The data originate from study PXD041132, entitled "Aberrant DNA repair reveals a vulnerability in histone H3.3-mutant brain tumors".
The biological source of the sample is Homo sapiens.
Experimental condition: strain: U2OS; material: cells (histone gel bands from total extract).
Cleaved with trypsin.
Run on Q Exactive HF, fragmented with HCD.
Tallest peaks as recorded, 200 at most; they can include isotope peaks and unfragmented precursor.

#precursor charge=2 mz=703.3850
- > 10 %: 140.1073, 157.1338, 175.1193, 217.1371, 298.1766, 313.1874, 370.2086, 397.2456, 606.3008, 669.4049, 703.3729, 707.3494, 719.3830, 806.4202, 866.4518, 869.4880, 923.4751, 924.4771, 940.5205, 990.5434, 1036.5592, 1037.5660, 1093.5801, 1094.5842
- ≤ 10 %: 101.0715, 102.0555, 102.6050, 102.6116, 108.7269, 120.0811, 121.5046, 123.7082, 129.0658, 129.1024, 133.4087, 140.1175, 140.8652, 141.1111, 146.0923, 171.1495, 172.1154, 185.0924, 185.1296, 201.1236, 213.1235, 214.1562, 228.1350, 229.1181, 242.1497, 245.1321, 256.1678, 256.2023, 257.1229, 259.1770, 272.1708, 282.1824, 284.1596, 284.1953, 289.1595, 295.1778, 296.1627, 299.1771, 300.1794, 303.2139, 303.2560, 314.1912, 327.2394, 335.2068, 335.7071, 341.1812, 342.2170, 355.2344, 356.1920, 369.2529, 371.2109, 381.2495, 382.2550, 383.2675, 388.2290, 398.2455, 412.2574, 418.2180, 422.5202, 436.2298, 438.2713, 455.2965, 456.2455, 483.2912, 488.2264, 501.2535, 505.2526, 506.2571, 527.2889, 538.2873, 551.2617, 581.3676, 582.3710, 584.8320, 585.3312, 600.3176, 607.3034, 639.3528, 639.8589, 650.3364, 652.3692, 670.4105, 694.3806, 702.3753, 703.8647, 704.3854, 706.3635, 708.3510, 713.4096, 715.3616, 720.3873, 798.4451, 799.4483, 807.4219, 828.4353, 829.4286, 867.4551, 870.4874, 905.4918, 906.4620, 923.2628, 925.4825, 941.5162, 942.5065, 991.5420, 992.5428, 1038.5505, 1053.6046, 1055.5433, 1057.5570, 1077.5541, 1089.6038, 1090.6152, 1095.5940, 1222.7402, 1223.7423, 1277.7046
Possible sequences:
#1 GAK(+56.03)GIGFLTSGWR (confidence 90%)
PTMs: propionylation on K3 | Monoisotopic mass: 1404.7514 Da | Matched intensity: 45% | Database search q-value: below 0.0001 | Protein: Large ribosomal subunit protein mL41 (MRPL41, Q8IXM3) | Taxon: Homo sapiens | Neutral mass: 1404.755 Da | Residues the ladder does not order: G1-A2, G11-W12
Assigned peaks: 923.4751 -> y8, 1093.5801 -> y10, 924.4771 -> y8 iso1, 313.1874 -> b3, 1094.5842 -> y10 iso1, 370.2086 -> b4, 1036.5592 -> y9, 719.3830 -> y6, 606.3008 -> y5, 866.4518 -> y7, 1037.5660 -> y9 iso1, 175.1193 -> y1, 505.2526 -> y4, 242.1497 -> internal K(+56.03)G, 1095.5940 -> y10 iso2, 455.2965 -> a5, 355.2344 -> internal K(+56.03)GI, 867.4551 -> y7 iso1, 120.0811 -> Imm-F, 720.3873 -> y6 iso1, 483.2912 -> b5, 925.4825 -> y8 iso2, 129.0658 -> b2, 607.3034 -> y5 iso1, 639.3528 -> y11²⁺, 101.0715 -> a2, 371.2109 -> b4 iso1, 418.2180 -> y3, 228.1350 -> internal GIG, 506.2571 -> y4 iso1, 295.1778 -> b3-H2O, 412.2574 -> internal K(+56.03)GIG, 256.1678 -> internal AK(+56.03), 639.8589 -> y11²⁺ iso1, 694.3806 -> p-H2O²⁺, 296.1627 -> b3-NH3, 1277.7046 -> y11, 538.2873 -> y10-H2O²⁺, 214.1562 -> internal K(+56.03)G-CO, 314.1912 -> b3 iso1, 488.2264 -> y4-NH3